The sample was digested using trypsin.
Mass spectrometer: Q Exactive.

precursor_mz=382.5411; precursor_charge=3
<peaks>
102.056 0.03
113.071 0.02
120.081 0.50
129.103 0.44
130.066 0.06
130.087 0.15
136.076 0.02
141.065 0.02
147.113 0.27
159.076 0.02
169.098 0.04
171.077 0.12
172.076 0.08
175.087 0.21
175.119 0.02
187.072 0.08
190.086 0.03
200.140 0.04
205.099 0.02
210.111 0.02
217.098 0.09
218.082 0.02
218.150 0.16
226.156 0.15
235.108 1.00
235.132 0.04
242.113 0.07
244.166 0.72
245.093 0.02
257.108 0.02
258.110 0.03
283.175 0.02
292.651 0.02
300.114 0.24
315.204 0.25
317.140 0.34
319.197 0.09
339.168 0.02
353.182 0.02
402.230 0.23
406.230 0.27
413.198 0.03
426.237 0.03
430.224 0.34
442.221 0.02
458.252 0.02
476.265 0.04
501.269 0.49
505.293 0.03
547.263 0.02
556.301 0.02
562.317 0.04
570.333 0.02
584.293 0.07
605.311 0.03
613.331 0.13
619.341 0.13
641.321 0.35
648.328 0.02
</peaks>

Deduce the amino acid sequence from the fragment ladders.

The uncharged mass of the precursor at m/z 382.5411 (3+) is 1144.601 Da.

y series, read from the C-terminus, beginning at water plus a proton (19.018):
y1 147.113: +128.095 = K
y2 218.150: +71.037 = A
y3 319.197: +101.047 = T
y4 406.230: +87.033 = S
y5 505.293: +99.063 = V
y6 562.317: +57.024 = G
y7 619.341: +57.024 = G
Delta mass, final y ion to intact peptide (MH+): 526.27 = unidentified residues

Reading the b ions from the N-terminus, with a proton (1.007) as the start:
b2 317.140: +316.133 = a gap that could be C(+57.02) + R
b3 430.224: +113.084 = L/I
b5 584.293: +154.069 = a gap that could be G + P
b6 641.321: +57.028 = G

Across the two ladders, b 430.224 to the complement of y 619.341: 97.05 = P

Partial sequence: [316.133 Da]LPGGVSTAK. Each L may be isoleucine.

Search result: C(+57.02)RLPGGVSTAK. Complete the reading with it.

C(+57.02)R weighs 316.132, for the gap of 316.133.
The whole peptide comes to 1144.602 Da, against 1144.601 measured.

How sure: 0.99
Assignments: y1-H2O = 129.103 | b6 = 641.321 | b2 = 317.140 | b3 = 430.224 | y4 = 406.230 | y1 = 147.113 | b2-NH3 = 300.114 | a3 = 402.230 | y2 = 218.150 | y1-NH3 = 130.087 | y7 = 619.341 | y3 = 319.197 | b5 = 584.293 | y6 = 562.317 | y2-H2O = 200.140 | y5 = 505.293 | b3-NH3 = 413.198 | b5++ = 292.651 | a5 = 556.301 | b2++ = 159.076